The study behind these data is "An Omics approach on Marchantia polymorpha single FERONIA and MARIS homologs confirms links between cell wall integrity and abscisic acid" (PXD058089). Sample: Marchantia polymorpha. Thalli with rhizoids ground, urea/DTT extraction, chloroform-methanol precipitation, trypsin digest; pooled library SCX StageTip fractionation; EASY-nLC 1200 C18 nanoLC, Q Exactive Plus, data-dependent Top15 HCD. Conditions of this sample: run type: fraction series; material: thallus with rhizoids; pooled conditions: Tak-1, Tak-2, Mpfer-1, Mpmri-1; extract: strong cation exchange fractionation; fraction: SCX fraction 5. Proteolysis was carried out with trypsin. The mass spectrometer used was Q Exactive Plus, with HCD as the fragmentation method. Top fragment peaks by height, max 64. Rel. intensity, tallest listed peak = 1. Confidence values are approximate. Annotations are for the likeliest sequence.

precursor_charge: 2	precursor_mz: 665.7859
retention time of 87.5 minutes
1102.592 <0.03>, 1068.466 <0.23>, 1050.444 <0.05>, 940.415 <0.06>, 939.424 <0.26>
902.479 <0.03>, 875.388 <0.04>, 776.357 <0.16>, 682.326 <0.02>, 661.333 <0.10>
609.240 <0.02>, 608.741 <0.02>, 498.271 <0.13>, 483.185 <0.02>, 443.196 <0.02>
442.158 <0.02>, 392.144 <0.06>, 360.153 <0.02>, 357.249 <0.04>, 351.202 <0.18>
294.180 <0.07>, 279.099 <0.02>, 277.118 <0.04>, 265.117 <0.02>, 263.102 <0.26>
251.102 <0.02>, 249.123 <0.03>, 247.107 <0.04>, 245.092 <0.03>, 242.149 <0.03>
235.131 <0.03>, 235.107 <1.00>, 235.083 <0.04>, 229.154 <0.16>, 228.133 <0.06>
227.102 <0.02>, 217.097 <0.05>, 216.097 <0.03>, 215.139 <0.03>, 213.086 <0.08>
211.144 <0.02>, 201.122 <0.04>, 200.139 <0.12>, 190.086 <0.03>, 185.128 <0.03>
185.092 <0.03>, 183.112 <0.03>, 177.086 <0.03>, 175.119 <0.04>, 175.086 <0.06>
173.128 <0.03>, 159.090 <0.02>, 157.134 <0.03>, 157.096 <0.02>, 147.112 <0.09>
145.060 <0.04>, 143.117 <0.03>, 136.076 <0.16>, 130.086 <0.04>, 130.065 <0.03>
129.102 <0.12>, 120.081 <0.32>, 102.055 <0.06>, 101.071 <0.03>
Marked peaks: 147.112 y1, 294.180 y2, 351.202 y3, 498.271 y4, 661.333 y5, 776.357 y6, 939.424 y7, 1068.466 y8, 263.102 b2, 392.144 b3, 129.102 y1-H2O, 130.086 y1-NH3, 245.092 b2-H2O, 235.107 a2, 249.123 FE-CO internal, 251.102 YD-CO internal, 277.118 FE internal, 279.099 YD internal, 442.158 YDY internal, 483.185 DYFG internal, 102.055 Imm-E, 120.081 Imm-F, 136.076 Imm-Y
Rank 1: DFEYDYFGFK (confidence 99%)
Modified residues: none | Chemical formula: C66H79N11O19 | Precursor error: +1.4 ppm | Matched intensity: 68% | Bond coverage: 8 of 9 | Source protein: Ribonucleoside-diphosphate reductase (AXG93_1629s1110, A0A176WEY5) | Residues: 143-152 | Taxon: Marchantia polymorpha | Measured neutral mass: 1329.557 Da